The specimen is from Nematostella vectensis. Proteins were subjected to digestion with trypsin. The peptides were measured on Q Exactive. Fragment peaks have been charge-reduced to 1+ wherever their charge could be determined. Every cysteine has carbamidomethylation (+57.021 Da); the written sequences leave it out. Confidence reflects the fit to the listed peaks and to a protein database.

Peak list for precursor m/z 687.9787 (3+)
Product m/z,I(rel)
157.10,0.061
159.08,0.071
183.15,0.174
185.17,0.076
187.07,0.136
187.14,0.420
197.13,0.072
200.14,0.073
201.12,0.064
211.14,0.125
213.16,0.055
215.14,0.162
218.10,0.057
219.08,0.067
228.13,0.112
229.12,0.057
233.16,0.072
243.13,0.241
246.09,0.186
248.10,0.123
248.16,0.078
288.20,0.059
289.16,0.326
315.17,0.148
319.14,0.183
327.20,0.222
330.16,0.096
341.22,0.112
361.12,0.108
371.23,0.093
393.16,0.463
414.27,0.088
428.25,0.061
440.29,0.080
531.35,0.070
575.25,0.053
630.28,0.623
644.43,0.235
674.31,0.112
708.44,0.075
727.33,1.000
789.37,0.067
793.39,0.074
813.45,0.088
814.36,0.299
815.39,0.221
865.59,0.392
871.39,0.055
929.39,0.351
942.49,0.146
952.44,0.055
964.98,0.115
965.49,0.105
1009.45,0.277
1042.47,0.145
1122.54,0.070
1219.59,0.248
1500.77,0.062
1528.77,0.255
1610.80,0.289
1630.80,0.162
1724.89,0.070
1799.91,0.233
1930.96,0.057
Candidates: {"TIDMNVQSMLDSPPEDNR": 0.99}
Modified residues: none
Molecular formula: C83H136N24O33S2
Mass error: -0.0 ppm
Matched intensity: 38%
Bonds covered: 10 of 17
Protein match: Vinculin (NEMVEDRAFT_v1g245872, A7SKI3)
Residues: 761-778
Organism: Nematostella vectensis
Order not shown by the fragments: T1-I2, M4-N5, Q7-M9, P14-D16, N17-R18
Interpreted peaks: 289.16: y2, 630.28: y5, 727.33: y6, 814.36: y7, 929.39: y8, 1042.47: y9, 215.14: b2, 330.16: b3, 575.25: b5, 674.31: b6, 197.13: b2-H2O, 871.39: b8-H2O, 187.14: a2, 315.17: internal-VQS, 361.12: internal-DMN